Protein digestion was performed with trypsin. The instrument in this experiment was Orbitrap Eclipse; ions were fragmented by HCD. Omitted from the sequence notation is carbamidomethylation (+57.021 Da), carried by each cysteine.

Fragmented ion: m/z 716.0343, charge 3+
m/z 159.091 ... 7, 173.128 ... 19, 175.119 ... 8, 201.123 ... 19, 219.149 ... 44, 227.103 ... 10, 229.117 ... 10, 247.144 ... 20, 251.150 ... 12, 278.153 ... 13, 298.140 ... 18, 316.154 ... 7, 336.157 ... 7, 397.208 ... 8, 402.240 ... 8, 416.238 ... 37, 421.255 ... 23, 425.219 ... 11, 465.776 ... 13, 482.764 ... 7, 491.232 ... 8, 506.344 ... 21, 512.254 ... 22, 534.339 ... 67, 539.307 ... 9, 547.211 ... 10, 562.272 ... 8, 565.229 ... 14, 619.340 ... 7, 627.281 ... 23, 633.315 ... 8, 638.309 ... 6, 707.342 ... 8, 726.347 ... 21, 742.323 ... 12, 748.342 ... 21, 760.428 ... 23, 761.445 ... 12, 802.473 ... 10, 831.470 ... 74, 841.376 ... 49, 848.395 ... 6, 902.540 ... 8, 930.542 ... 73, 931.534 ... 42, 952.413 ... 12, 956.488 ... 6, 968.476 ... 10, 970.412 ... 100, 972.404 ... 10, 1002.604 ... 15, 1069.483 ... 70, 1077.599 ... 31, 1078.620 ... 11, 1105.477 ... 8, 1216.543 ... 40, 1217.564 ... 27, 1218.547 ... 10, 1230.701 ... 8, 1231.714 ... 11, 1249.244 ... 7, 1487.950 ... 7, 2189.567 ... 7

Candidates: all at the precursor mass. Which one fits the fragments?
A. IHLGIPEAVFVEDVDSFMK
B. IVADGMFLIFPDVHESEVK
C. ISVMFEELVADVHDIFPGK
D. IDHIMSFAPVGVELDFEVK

A: IHLGIPEAVFVEDVDSFMK. Count of matched b and y ions: 19 for A, 0 for B, 2 for C and 1 for D.

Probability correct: 99%
Explained peaks:
970.412  y_8
831.470  b_8
930.542  b_9
1069.483  y_9
534.339  b_5
841.376  y_7
219.149  int VF-CO
1216.543  y_10
416.238  b_8^2+
1077.599  b_10
627.281  y_5
760.428  b_7
421.255  b_4
512.254  y_4
726.347  y_6
506.344  a_5
247.144  int VF
201.123  int VE-CO
298.140  int PEA
278.153  y_2
465.776  b_9^2+
952.413  y_8-H2O
251.150  b_2
425.219  y_3
229.117  int VE
227.103  int PE
539.307  b_10^2+
902.540  a_9
397.208  int GIPE